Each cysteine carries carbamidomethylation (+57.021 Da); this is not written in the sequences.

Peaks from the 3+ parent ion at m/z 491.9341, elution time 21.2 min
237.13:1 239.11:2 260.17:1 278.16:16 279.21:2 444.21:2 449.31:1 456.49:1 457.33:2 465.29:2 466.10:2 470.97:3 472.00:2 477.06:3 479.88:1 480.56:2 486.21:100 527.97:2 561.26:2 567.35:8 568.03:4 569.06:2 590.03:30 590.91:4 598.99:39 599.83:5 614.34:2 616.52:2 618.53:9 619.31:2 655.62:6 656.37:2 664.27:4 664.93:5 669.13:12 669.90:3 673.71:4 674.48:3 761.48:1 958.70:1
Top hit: HTVLYVTRPEMK
Confidence: secure
Other contenders: none found
Modified residues: none | Elemental formula: C66H108N18O18S | Monoisotopic mass: 1472.7810 Da | Precursor mass error: -0.3 ppm | Residues whose order the peaks leave open: V3-E10
Annotated peaks: 239.11 b2 | 278.16 y2 | 590.03 b10-H2O++ | 598.99 b10++ | 618.53 y10++ | 664.27 b11++ | 669.13 y11++

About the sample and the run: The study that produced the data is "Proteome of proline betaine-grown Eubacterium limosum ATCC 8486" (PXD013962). The sample material stems from Eubacterium limosum. Experimental condition: strain: ATCC 8486; material: cells; medium: defined medium with 50 mM proline betaine; treatment: growth substrate proline betaine. The protease here was trypsin. Instrument: Orbitrap Fusion. Low-resolution MS/MS; allow 0.5 m/z on fragment masses.